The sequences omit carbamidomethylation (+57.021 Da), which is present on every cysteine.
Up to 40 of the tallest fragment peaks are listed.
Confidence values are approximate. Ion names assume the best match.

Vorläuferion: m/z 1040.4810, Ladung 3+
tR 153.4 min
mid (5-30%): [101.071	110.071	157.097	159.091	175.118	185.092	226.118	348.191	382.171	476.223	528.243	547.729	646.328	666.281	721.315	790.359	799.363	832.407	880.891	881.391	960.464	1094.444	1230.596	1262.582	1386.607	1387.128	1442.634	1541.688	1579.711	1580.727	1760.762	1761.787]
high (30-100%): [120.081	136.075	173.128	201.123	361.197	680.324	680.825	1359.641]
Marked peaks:
101.071 → immonium Q
110.071 → immonium H
120.081 → immonium F
136.075 → immonium Y
157.097 → int VG
159.091 → immonium W
173.128 → a2+
175.118 → y1+
185.092 → int PS
201.123 → b2+
226.118 → int PQ
348.191 → b3+
361.197 → y2+
476.223 → y3+
646.328 → y5+
666.281 → int PQSTHD
680.324 → y11++
680.825 → y11++ isotope
721.315 → b13++
790.359 → y13++
799.363 → b15++
832.407 → y6+
880.891 → b16++
881.391 → b16++ isotope
960.464 → y7+
1262.582 → y10+
1359.641 → y11+
1386.607 → y24++
1579.711 → y13+
1580.727 → y13+ isotope
1760.762 → b16+
Sequence: TVFPQSTHDANQDVGYPSSQQWGLDWR (99%)
Mods: none | Molecular formula: C138H195N39O45 | Calculated mass: 3118.4169 Da | Mass error: +1.4 ppm | Cleavages seen: 13 of 26 | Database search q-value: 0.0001

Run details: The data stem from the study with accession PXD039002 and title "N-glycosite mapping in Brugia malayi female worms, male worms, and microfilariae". The sample was obtained from Brugia malayi. Experimental condition: material: whole worms; time: adult male; treatment: PNGase F deglycosylation in 18O water; extract: total tryptic peptides (no enrichment). The protease used was trypsin. The instrument used was Q Exactive.